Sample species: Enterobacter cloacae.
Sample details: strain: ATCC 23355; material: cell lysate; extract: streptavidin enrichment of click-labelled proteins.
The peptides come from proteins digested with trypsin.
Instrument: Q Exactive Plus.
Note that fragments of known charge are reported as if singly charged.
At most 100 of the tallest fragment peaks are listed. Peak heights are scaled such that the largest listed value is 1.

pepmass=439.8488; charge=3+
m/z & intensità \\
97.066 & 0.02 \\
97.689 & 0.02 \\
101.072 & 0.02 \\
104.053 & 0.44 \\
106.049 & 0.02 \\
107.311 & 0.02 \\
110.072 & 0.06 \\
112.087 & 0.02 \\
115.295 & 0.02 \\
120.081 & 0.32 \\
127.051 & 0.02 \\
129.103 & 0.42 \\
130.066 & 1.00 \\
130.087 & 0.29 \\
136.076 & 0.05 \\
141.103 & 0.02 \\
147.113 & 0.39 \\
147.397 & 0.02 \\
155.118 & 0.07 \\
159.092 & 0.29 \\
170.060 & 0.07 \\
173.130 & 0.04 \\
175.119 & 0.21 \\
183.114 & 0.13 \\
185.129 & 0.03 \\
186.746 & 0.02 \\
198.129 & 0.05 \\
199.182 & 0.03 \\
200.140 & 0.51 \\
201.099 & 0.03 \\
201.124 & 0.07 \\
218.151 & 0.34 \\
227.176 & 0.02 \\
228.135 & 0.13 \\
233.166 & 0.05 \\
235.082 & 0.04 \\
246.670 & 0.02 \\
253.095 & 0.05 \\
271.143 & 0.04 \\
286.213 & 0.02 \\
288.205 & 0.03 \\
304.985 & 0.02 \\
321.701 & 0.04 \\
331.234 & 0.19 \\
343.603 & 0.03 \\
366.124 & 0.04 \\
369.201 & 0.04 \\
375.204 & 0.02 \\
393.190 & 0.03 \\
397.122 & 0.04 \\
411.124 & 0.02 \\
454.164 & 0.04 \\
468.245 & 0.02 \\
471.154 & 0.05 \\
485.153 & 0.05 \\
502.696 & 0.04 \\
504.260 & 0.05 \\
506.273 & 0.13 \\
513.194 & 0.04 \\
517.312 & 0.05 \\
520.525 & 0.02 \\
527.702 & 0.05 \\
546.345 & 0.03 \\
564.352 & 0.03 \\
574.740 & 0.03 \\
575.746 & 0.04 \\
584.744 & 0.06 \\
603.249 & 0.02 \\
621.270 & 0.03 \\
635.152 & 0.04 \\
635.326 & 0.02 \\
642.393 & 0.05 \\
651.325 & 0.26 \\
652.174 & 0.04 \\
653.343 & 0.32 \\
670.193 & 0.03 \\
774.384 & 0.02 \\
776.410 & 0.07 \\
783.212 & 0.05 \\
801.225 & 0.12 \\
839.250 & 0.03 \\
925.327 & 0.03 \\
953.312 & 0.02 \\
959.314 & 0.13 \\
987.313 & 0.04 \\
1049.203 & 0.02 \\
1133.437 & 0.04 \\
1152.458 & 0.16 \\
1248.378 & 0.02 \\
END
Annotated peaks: 147.113 is y1 +K; 218.151 is y2 +A; 331.234 is y3 +L; 517.312 is y4 +W; 343.603 is b5^2+; 801.225 is b6 +D; 987.313 is b7 +W; 129.103 is y1-H2O; 130.087 is y1-NH3; 200.140 is y2-H2O; 201.124 is y2-NH3; 584.744 is y9-H2O^2+; 783.212 is b6-H2O; 485.153 is b7-H2O^2+; 959.314 is a7; 104.053 is imm M; 110.072 is imm H; 120.081 is imm F; 159.092 is imm W
Sequence: MDHFMDWLAK, carrying an aluminium ion in place of three protons (+23.958 Da) at an undetermined site
Conf.: 90%
Neutral mass: 1316.525 Da